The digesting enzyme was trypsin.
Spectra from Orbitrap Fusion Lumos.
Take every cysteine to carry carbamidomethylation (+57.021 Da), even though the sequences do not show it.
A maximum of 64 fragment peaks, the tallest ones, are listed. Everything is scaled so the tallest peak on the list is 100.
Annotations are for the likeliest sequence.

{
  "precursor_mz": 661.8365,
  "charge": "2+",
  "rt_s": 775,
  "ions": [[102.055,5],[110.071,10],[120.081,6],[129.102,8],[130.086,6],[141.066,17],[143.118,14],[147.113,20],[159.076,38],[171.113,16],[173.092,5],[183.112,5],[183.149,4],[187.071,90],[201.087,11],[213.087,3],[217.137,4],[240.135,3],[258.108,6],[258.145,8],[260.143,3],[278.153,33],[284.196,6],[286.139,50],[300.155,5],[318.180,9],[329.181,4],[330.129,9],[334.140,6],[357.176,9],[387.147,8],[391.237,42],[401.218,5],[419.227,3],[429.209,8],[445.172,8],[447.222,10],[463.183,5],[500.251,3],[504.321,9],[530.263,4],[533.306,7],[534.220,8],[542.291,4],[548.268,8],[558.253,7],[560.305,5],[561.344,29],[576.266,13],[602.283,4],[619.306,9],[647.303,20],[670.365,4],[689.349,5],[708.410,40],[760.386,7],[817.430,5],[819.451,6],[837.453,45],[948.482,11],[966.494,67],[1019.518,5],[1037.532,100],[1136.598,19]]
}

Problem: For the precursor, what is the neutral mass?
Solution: A neutral mass of 1321.658 Da follows from (m/z − 1.00728) × 2.

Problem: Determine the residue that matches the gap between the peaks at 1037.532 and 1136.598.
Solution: Observed 99.066, residue mass 99.068, matched to valine (V).

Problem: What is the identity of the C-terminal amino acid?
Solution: K = lysine.

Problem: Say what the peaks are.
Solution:
147.113: y1 +K
278.153: y2 +M
391.237: y3 +I
504.321: y4 +I
561.344: y5 +G
708.410: y6 +F
837.453: y7 +E
419.227: y7^2+
966.494: y8 +E
1037.532: y9 +A
1136.598: y10 +V
187.071: b2 +GE
286.139: b3 +V
357.176: b4 +A
129.102: y1-18
130.086: y1-17
260.143: y2-18
948.482: y8-18
1019.518: y9-18
159.076: a2
258.145: a3
329.181: a4
143.118: int. VA-28
171.113: int. VA
173.092: int. AE-28
201.087: int. AE
284.196: int. GII
300.155: int. EVA
318.180: int. FGI
330.129: int. AEE
334.140: int. EFG
447.222: int. EFGI
463.183: int. EEFG
102.055: Imm-E
120.081: Imm-F

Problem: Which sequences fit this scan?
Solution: GEVAEEFGIIMK
Estimated probability: 0.99
Other possibilities: none

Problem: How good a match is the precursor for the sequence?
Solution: The m/z calculates to 661.8367, so the error is -0.3 ppm.

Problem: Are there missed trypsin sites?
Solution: No missed sites.

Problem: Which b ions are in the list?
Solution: b2, b3 and b4.